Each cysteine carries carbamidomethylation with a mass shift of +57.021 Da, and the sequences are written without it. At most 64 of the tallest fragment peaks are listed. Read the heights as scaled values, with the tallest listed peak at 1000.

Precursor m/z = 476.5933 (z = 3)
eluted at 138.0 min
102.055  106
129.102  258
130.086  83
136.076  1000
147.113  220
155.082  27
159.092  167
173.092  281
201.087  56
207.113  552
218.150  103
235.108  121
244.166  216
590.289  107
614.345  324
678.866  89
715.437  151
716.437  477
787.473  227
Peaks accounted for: E immonium (102.055) | y1-H2O (129.102) | y1-NH3 (130.086) | y1 (147.113) | W immonium (159.092) | a2 (173.092) | b2 (201.087) | y2 (218.150) | y5 (590.289) | y11^2 (614.345) | y12^2 (678.866)
Interpretation: AEGRLPTLDAWAK - 0.90
PTMs: none
Formula: C64H102N18O19
Intensity explained: 39%
Bond coverage: 5 of 12
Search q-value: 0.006
Protein's organism: Pseudomonas putida
Measured neutral mass: 1426.758 Da
Residues whose order the peaks leave open: G3-L8, D9-W11

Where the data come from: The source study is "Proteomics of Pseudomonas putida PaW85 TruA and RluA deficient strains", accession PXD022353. Material from Pseudomonas putida KT2440 was analysed. Sample details: strain: PaW85 (KT2440 isogenic); material: whole cells; genotype: truA deletion; medium: M9 glucose + casamino acids; time: mid-log phase. Protease used: trypsin. Measured on LTQ Orbitrap XL.